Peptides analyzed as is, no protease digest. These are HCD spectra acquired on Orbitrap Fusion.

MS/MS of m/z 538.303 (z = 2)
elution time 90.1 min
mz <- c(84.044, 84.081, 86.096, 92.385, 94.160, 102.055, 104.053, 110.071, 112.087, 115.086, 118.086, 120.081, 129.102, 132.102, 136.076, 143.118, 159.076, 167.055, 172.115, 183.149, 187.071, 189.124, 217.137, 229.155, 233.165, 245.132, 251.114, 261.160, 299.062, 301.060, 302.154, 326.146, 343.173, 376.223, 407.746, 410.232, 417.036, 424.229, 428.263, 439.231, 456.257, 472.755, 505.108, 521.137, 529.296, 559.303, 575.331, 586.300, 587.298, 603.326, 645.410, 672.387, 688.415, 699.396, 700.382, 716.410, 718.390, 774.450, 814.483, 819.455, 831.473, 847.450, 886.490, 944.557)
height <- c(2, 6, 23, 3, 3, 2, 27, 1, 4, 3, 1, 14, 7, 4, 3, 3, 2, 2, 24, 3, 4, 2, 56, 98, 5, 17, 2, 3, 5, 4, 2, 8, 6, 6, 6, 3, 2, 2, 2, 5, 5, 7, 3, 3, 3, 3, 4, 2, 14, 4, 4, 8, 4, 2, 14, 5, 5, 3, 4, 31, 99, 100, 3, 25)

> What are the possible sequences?
MLGERLFPL [99%]

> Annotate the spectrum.
immonium E-H2O 84.044 | immonium L/I 86.096 | immonium E 102.055 | immonium M 104.053 | immonium R-NH3 112.087 | immonium F 120.081 | y1 132.102 | internal GE-CO 159.076 | internal GE 187.071 | a2 217.137 | y2 229.155 | internal LF-CO 233.165 | b2 245.132 | internal LF 261.160 | b3 302.154 | internal GER 343.173 | y3 376.223 | b7++ 424.229 | internal LGER 456.257 | b8++ 472.755 | parent-H2O++ 529.296 | a5 559.303 | b5 587.298 | y5 645.410 | a6 672.387 | b6 700.382 | y6 774.450 | a7 819.455 | y7 831.473 | b7 847.450 | y8 944.557